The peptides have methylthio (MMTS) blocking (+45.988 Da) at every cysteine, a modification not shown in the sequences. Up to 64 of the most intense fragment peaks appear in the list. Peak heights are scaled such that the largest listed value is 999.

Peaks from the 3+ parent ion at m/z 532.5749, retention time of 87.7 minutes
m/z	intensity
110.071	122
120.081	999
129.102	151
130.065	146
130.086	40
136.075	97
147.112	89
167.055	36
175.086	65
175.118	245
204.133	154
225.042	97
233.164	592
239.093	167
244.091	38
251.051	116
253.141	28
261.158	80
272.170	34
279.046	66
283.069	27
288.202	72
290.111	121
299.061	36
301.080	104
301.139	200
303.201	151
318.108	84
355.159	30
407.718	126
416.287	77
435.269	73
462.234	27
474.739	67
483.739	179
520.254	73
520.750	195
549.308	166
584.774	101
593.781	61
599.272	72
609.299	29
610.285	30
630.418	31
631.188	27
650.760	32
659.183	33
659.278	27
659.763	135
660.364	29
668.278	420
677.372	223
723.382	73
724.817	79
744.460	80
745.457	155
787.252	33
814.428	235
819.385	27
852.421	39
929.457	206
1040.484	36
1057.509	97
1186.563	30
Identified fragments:
mz,ion
175.12,y1
288.20,y2
435.27,y3
549.31,y4
677.37,y5
814.43,y6
407.72,y6 2+
929.46,y7
1057.51,y8
1186.56,y9
593.78,y9 2+
668.28,y10 2+
724.82,y11 2+
261.16,b2
1040.48,y8-NH3
520.25,y8-H2O 2+
520.75,y8-NH3 2+
584.77,y9-H2O 2+
659.28,y10-H2O 2+
659.76,y10-NH3 2+
233.16,a2
244.09,internal-QD
251.05,internal-CE-CO
279.05,internal-CE
110.07,immonium H
120.08,immonium F
Candidate peptides:
1. FICEQDHQNFLR - confident
Chemical formula: C69H102N20O20S2; Precursor error: +0.5 ppm; Share of listed intensity explained: 61%; Cleavages seen: 11 of 11; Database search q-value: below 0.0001; Source protein: Heat shock protein 105 kDa (HSPH1, Q92598); Order not fixed by the main ion series: none

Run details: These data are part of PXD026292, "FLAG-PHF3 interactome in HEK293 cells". organism=Homo sapiens. The study identifies PHF3 as a reader of the phosphorylated RNA polymerase II C-terminal domain and a regulator of transcription and mRNA stability. This dataset maps the PHF3 interactome: FLAG-tagged PHF3 was transiently expressed in HEK293T cells and immunoprecipitated with anti-FLAG beads, with empty-vector immunoprecipitations as controls, across several independent experiments. The sample: strain: HEK293T; material: cells (anti-FLAG immunoprecipitate); time: 48 h after transfection; extract: glycine eluate, trypsin digest. Enzyme used for proteolysis: trypsin. MS instrument: Q Exactive | fragmentation: HCD.